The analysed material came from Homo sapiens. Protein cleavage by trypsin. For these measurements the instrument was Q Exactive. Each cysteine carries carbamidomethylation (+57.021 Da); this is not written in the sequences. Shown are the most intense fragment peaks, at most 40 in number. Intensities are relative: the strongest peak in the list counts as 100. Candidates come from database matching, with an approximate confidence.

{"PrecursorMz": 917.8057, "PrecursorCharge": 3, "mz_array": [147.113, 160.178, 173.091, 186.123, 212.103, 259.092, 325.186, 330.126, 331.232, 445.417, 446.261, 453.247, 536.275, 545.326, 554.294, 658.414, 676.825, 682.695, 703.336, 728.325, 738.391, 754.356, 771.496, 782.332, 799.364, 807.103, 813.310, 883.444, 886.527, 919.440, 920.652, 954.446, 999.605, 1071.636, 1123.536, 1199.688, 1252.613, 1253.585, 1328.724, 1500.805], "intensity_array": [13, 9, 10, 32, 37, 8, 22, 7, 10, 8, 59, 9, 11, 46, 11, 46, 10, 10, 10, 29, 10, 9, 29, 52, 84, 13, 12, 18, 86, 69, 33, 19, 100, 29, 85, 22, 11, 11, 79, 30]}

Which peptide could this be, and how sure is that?
NVGDEGGVAPNIQTAEEALDLIVDAIK
Match probability: 0.99

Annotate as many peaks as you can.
{"y1 +K": 147.113, "y3 +AI": 331.232, "y4 +D": 446.261, "y5 +V": 545.326, "y6 +I": 658.414, "y7 +L": 771.496, "y8 +D": 886.527, "y9 +L": 999.605, "y11 +EA": 1199.688, "y12 +E": 1328.724, "y14 +TA": 1500.805, "b8": 728.325, "b9 +A": 799.364, "b12 +PNI": 1123.536, "b9-NH3": 782.332, "a2": 186.123, "int TA": 173.091, "int PN": 212.103, "int EE": 259.092, "int PNI": 325.186, "int PNIQ": 453.247, "int PNIQT": 554.294}

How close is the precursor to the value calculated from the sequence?
m/z (calc) = 917.8064; error = -0.8 ppm.